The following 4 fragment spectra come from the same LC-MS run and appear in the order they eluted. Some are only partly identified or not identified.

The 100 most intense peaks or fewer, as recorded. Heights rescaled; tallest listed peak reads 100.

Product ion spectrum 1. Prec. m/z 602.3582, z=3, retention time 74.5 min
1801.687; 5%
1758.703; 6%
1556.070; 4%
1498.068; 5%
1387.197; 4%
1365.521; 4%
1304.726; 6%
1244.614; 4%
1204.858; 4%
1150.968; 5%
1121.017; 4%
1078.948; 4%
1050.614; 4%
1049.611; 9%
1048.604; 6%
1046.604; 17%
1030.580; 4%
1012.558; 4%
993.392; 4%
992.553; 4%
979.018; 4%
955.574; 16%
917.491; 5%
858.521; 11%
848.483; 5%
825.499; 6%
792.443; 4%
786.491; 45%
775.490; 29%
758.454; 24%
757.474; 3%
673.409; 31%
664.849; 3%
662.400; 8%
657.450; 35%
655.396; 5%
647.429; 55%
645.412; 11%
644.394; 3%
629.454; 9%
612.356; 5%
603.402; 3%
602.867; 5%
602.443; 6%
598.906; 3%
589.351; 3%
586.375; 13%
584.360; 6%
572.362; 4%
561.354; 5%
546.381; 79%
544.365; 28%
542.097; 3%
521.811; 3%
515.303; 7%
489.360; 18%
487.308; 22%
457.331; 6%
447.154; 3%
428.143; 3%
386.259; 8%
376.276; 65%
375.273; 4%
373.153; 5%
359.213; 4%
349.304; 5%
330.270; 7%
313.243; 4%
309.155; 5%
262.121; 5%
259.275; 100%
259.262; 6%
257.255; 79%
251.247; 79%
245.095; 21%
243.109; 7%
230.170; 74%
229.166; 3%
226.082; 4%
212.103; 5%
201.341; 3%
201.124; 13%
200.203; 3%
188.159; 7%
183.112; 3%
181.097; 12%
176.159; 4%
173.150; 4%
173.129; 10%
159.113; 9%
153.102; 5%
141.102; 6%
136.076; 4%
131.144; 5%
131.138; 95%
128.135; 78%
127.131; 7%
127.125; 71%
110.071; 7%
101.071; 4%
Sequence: ISVK[TMT6plex]EP[Oxidation]MQTGIK[TMT6plex], 55%; alternatively ISVK[TMT6plex]EPM[Oxidation]QTGIK[TMT6plex], 40%
Protein's organism: Mytilus galloprovincialis
Matched peaks for the leading candidate:
| m/z | ion |
|---|---|
| 131.14 | reporter ion |
| 546.38 | y3 |
| 128.14 | reporter ion |
| 230.17 | intact tag |
| 127.13 | reporter ion |
| 376.28 | y1 |
| 647.43 | y4 |
| 786.49 | b5 |
| 657.45 | b4 |
| 673.41 | internal SVK[TMT6plex]E |
| 775.49 | y5 |
| 544.37 | internal SVK[TMT6plex] |
| 758.45 | y5-17 |
| 489.36 | y2 |
| 201.12 | b2 |
| 586.38 | internal VK[TMT6plex]E |
| 173.13 | a2 |
| 629.45 | a4 |
| 127.13 | reporter ion |
| 373.15 | internal P[Oxidation]MQ |
| 131.14 | reporter ion |
| 101.07 | Imm-Q |
| 1030.58 | b7 |
| 757.47 | y5-18 |
| 183.11 | b2-18 |

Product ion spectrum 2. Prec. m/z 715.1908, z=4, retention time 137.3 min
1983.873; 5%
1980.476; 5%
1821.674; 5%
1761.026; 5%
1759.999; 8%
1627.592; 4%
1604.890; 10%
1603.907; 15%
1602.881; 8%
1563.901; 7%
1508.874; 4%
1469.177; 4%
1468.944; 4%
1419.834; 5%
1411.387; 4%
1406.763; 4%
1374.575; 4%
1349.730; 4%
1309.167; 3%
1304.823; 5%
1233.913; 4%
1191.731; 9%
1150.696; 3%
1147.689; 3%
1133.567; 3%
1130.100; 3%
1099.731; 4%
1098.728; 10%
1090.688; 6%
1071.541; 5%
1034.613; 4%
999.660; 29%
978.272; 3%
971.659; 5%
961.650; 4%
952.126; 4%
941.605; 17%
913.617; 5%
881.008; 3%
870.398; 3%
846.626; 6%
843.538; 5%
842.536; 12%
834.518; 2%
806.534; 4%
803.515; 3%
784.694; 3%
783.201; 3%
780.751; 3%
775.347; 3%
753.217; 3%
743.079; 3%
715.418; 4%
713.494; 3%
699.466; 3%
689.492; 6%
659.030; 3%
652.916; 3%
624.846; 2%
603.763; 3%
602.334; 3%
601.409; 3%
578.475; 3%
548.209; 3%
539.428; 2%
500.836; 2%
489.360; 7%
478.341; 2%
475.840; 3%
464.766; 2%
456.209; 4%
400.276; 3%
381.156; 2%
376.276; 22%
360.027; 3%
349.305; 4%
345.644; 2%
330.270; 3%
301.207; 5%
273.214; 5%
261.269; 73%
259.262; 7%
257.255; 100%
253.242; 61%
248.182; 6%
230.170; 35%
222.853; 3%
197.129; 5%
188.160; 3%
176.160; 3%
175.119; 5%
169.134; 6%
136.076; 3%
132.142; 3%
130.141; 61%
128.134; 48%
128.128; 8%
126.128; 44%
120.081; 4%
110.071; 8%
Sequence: [TMT6plex]-AVK[TMT6plex]LEVPVGSN[Deamidated]LTEDK[TMT6plex]IK[TMT6plex], 98%
Chemical formula: C118[13C]16H229N25[15N]4O37
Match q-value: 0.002
Protein's organism: Mytilus galloprovincialis
Matched peaks:
| m/z | ion |
|---|---|
| 130.14 | reporter ion |
| 128.13 | reporter ion |
| 126.13 | reporter ion |
| 230.17 | intact tag |
| 999.66 | b5 |
| 376.28 | y1 |
| 1098.73 | b6 |
| 1191.73 | y6 |
| 128.13 | reporter ion |
| 489.36 | y2 |
| 1563.90 | y10 |
| 846.63 | y3 |
| 1090.69 | y5 |
| 273.21 | a1 |
| 1304.82 | y7 |
| 301.21 | b1 |
| 1419.83 | y8 |
| 1099.73 | b6 iso1 |
| 961.65 | y4 |
| 400.28 | b2 |
| 652.92 | y7(2+) |

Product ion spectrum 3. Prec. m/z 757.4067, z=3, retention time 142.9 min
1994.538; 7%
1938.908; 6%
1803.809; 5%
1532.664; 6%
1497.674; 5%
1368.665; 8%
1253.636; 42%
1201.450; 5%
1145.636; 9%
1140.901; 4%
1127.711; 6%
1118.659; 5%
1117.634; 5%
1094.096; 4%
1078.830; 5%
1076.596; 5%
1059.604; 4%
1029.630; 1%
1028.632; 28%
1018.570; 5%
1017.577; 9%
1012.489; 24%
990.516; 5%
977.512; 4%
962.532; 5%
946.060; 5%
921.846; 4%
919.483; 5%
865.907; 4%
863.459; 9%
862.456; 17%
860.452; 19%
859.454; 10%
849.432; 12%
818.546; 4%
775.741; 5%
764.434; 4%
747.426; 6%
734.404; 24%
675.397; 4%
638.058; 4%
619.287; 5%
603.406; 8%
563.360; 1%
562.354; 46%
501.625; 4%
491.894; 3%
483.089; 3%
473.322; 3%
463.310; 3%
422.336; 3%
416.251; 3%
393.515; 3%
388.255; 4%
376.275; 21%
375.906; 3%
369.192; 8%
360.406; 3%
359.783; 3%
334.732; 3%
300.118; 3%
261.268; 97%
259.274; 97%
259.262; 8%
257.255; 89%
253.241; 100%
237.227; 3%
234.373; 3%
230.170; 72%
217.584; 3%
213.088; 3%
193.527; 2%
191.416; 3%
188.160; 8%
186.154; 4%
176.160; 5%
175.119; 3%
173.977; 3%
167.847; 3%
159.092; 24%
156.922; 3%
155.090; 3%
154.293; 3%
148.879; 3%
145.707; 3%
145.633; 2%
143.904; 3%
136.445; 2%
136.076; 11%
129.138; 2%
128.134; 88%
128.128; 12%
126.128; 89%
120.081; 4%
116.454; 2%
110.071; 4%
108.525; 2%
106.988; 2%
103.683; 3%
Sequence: [TMT6plex]-WK[TMT6plex]EN[Deamidated]GAIYDGDWK[TMT6plex], 99%
Chemical formula: C97[13C]12H159N20[15N]3O29
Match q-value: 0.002
Protein's organism: Mytilus galloprovincialis
Matched peaks:
| m/z | ion |
|---|---|
| 126.13 | reporter ion |
| 128.13 | reporter ion |
| 230.17 | intact tag |
| 562.35 | y2 |
| 1253.64 | y9 |
| 1012.49 | y6 |
| 159.09 | Imm-W |
| 734.40 | y4 |
| 376.28 | y1 |
| 849.43 | y5 |
| 128.13 | reporter ion |
| 136.08 | Imm-Y |
| 1145.64 | b6 |
| 1017.58 | b4 |
| 1368.67 | y10 |
| 1117.63 | a6 |
| 388.26 | a1 |
| 416.25 | b1 |
| 129.14 | reporter ion |
| 563.36 | y2 iso1 |

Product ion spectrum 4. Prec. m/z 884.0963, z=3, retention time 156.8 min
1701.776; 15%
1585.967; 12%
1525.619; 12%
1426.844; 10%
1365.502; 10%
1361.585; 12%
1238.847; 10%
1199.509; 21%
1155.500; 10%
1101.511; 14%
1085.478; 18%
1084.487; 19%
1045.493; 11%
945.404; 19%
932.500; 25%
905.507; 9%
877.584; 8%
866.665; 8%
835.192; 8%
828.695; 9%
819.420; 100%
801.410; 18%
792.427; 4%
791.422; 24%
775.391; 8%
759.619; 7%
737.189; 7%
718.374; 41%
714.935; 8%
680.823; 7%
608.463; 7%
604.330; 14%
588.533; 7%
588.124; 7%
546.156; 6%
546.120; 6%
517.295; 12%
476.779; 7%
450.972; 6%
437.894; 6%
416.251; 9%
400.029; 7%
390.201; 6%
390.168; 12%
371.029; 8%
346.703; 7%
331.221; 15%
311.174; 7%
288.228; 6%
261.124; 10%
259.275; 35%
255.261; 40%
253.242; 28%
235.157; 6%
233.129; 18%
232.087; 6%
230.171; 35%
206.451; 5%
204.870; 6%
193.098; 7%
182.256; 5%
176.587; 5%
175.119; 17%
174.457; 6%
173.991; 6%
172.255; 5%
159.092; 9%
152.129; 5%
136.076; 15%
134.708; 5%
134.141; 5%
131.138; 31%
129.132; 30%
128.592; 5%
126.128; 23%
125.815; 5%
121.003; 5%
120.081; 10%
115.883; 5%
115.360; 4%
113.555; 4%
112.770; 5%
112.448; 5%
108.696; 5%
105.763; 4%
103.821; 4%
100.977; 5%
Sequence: [TMT6plex]-WTSNTIPYEIN[Deamidated]GYFSSNDRR, 90%
Chemical formula: C115[13C]4H173N30[15N]O38
Protein's organism: Mytilus galloprovincialis
Matched peaks:
| m/z | ion |
|---|---|
| 819.42 | b5 |
| 718.37 | b4 |
| 230.17 | intact tag |
| 131.14 | reporter ion |
| 129.13 | reporter ion |
| 932.50 | b6 |
| 791.42 | a5 |
| 126.13 | reporter ion |
| 1199.51 | y10-17 |
| 1084.49 | y9-17 |
| 801.41 | b5-18 |
| 175.12 | y1 |
| 136.08 | Imm-Y |
| 331.22 | y2 |
| 1101.51 | y9 |
| 604.33 | b3 |
| 517.30 | b2 |
| 390.17 | internal PYE |
| 120.08 | Imm-F |
| 159.09 | Imm-W |
| 416.25 | b1 |
| 792.43 | a5 iso1 |

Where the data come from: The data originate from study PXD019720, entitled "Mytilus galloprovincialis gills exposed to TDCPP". The sample material stems from Mytilus galloprovincialis. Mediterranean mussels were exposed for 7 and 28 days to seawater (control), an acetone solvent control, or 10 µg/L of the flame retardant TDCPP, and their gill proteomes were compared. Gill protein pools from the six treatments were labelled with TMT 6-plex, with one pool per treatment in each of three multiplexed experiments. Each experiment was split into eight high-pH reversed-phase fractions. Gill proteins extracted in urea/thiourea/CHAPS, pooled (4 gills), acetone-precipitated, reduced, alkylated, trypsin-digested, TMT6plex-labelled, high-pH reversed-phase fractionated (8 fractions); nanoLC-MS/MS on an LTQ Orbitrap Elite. Conditions of this sample: run type: fraction series; material: gills; mixed conditions: control, solvent control (acetone) and TDCPP 10 µg/L at 7 and 28 days; extract: high pH reversed-phase peptide fraction; fraction: fraction 5. Peptides were generated by digestion with trypsin. MS/MS acquired on LTQ Orbitrap Elite.